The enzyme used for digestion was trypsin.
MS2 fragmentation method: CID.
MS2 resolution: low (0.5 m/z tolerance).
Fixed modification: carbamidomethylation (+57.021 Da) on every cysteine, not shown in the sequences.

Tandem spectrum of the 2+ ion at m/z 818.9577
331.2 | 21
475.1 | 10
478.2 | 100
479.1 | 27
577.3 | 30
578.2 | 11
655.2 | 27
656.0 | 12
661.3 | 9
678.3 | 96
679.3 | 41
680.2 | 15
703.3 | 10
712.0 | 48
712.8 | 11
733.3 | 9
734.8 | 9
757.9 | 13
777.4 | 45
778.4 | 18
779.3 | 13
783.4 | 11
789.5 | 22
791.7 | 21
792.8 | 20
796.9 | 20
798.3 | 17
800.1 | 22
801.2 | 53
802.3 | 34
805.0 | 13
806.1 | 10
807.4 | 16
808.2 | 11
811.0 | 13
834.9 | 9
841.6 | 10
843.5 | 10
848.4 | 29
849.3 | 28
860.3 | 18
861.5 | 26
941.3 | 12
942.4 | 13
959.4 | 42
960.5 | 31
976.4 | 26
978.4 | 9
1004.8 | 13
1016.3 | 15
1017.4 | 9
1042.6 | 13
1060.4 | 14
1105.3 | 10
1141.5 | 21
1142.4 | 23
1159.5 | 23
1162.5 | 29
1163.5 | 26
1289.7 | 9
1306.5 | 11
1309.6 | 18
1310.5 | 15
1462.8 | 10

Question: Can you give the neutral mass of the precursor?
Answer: Taking the proton mass 1.00728 off the m/z and then multiplying by 2 gives 1635.901 Da.

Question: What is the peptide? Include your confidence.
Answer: TLLFGEQAVTVFGVR, 0.99

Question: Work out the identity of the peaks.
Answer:
331.2: y(3)
475.1: b(4)
478.2: y(4)
479.1: y(4) M+1
577.3: y(5)
578.2: y(5) M+1
655.2: y(12) 2+
661.3: b(6)
678.3: y(6)
679.3: y(6) M+1
712.0: y(13) 2+
777.4: y(7)
778.4: y(7) M+1
848.4: y(8)
860.3: b(8)
941.3: b(9)-H2O
942.4: b(9)-NH3
959.4: b(9)
960.5: b(9) M+1
976.4: y(9)
1060.4: b(10)
1141.5: b(11)-H2O
1159.5: b(11)
1162.5: y(11)
1163.5: y(11) M+1
1306.5: b(12)
1309.6: y(12)
1310.5: y(12) M+1
1462.8: b(14)